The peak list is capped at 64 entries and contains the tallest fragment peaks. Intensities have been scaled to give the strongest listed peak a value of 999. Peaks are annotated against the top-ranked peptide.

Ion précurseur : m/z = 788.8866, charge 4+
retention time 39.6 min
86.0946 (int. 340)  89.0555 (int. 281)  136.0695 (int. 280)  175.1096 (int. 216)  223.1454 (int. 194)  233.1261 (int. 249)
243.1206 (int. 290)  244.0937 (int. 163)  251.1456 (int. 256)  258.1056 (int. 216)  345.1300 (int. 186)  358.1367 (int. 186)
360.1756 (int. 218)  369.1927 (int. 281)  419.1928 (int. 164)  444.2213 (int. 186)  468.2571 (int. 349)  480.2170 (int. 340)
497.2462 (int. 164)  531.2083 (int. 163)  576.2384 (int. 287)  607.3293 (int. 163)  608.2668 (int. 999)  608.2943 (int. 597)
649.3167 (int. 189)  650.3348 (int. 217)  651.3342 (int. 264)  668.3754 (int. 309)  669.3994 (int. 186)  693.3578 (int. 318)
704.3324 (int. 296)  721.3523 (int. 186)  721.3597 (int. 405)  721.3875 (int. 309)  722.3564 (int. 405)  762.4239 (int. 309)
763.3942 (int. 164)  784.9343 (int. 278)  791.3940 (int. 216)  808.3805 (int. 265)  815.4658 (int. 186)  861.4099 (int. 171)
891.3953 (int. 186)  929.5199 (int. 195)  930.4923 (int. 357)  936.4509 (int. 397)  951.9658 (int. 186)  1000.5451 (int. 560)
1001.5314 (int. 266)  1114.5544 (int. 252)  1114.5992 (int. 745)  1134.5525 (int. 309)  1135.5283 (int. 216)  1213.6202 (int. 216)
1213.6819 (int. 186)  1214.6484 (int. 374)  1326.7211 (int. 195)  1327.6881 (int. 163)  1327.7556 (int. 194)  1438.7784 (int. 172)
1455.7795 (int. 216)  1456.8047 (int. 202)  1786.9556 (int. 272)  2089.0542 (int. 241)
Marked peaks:
m/z 369.1927: y2 +H[+57.0215]R
m/z 668.3754: y5 +SLV
m/z 815.4658: y6 +F
m/z 1000.5451: y8 +AN
m/z 1114.5544: y9 +N
m/z 1213.6202: y10 +V
m/z 607.3293: y10++
m/z 1326.7211: y11 +I
m/z 1455.7795: y12 +E
m/z 784.9343: y13++ +I
m/z 1786.9556: y15 +SM
m/z 251.1456: b2 +HI
m/z 480.2170: b4 +DN
m/z 608.2668: b5 +Q
m/z 721.3597: b6 +I
m/z 808.3805: b7 +S
m/z 936.4509: b8 +Q
m/z 704.3324: b6-NH3
m/z 358.1367: int. DNQ
m/z 86.0946: imm. L/I
Matches:
#1 HIDNQISQESVDSMIEIVNANFSLVH[+57.0215]R (confidence 75%)
Measured neutral mass: 3151.517 Da

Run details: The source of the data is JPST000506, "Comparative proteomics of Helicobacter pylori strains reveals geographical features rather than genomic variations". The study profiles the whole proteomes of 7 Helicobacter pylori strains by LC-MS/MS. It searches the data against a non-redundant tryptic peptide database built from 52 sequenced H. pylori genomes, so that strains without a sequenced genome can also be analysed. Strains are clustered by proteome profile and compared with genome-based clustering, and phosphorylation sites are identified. Experimental condition: organism: Helicobacter pylori. Digested with trypsin.